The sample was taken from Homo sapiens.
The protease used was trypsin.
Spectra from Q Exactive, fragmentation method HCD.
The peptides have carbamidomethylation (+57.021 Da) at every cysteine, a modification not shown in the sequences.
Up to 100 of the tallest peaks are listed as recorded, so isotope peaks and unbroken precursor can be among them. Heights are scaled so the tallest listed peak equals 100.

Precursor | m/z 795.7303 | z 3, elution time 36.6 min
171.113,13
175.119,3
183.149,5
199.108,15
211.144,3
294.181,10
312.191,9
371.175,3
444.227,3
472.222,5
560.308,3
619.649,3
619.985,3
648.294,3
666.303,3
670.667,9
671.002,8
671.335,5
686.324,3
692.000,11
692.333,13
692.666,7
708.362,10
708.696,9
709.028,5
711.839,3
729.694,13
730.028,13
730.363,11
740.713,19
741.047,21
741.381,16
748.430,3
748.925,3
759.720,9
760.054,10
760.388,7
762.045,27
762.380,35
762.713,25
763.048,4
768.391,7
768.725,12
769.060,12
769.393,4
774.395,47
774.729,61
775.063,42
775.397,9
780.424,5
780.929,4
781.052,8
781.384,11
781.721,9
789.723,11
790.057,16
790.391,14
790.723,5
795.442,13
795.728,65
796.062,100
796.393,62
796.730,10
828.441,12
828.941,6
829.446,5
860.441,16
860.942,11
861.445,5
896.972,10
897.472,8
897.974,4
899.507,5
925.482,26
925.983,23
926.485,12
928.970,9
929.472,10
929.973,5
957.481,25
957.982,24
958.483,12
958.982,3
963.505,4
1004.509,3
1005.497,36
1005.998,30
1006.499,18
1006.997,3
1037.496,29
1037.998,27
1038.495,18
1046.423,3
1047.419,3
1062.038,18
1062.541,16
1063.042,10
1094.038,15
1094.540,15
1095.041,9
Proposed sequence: TPLCGHCNNVIRGPFLVAM[Oxidation]GR
Estimated confidence: high
Elemental formula: C101H165N33O28S3
Explained intensity: 84%
Cleavages seen: 10 of 20
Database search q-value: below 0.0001
Source protein: LIM domain-binding protein 3 (LDB3, O75112)
Species: Homo sapiens
Neutral mass: 2384.169 Da
Peak identities:
171.113 → a2
175.119 → y1
199.108 → b2
294.181 → b3-H2O
312.191 → b3
371.175 → internal-PLC
444.227 → a4
472.222 → b4
560.308 → y10++
648.294 → b6-H2O
666.303 → b6
692.000 → y18+++
692.333 → y18+++ isotope
692.666 → y18+++ 2nd isotope
711.839 → b12++
729.694 → y19+++
730.028 → y19+++ isotope
730.363 → y19+++ 2nd isotope
748.430 → y14-CH4SO++
748.925 → y14-CH4SO++ isotope
762.045 → y20+++
762.380 → y20+++ isotope
762.713 → y20+++ 2nd isotope
763.048 → y20+++ 3rd isotope
774.395 → precursor-CH4SO+++
774.729 → precursor-CH4SO+++ isotope
775.063 → precursor-CH4SO+++ 2nd isotope
775.397 → precursor-CH4SO+++ 3rd isotope
780.424 → y14++
780.929 → y14++ isotope
789.723 → precursor-H2O+++
790.057 → precursor-H2O+++ isotope
790.391 → precursor-H2O+++ 2nd isotope
790.723 → precursor-H2O+++ 3rd isotope
795.728 → precursor+++
796.062 → precursor+++ isotope
796.393 → precursor+++ 2nd isotope
796.730 → precursor+++ 3rd isotope
828.441 → y15-CH4SO++
828.941 → y15-CH4SO++ isotope
829.446 → y15-CH4SO++ 2nd isotope
860.441 → y15++
860.942 → y15++ isotope
861.445 → y15++ 2nd isotope
896.972 → y16-CH4SO++
897.472 → y16-CH4SO++ isotope
897.974 → y16-CH4SO++ 2nd isotope
899.507 → y9-CH4SO
925.482 → y17-CH4SO++
925.983 → y17-CH4SO++ isotope
926.485 → y17-CH4SO++ 2nd isotope
928.970 → y16++
929.472 → y16++ isotope
929.973 → y16++ 2nd isotope
957.481 → y17++
957.982 → y17++ isotope
958.483 → y17++ 2nd isotope
958.982 → y17++ 3rd isotope
963.505 → y9
1005.497 → y18-CH4SO++
1005.998 → y18-CH4SO++ isotope
1006.499 → y18-CH4SO++ 2nd isotope
1006.997 → y18-CH4SO++ 3rd isotope
1037.496 → y18++
1037.998 → y18++ isotope
1038.495 → y18++ 2nd isotope
1062.038 → y19-CH4SO++
1062.541 → y19-CH4SO++ isotope
1063.042 → y19-CH4SO++ 2nd isotope
1094.038 → y19++
1094.540 → y19++ isotope
1095.041 → y19++ 2nd isotope